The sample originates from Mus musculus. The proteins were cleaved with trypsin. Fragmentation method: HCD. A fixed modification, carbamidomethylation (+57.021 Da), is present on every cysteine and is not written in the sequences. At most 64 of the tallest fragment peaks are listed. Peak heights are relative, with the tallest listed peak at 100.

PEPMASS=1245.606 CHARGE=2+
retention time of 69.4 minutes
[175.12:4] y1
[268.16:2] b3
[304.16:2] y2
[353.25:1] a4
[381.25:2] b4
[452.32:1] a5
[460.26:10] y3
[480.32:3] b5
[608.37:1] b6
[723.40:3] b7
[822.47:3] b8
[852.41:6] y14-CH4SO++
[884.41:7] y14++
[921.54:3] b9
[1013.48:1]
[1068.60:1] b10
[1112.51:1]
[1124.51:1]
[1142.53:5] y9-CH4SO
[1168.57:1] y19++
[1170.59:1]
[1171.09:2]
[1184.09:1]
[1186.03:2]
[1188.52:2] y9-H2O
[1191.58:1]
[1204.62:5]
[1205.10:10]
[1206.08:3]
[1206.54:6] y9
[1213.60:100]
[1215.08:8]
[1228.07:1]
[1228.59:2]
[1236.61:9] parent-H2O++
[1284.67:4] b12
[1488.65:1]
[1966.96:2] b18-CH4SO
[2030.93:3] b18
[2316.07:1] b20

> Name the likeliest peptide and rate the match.
GPLLVQDVVFTDEM(+15.99)AHFDRER - 99%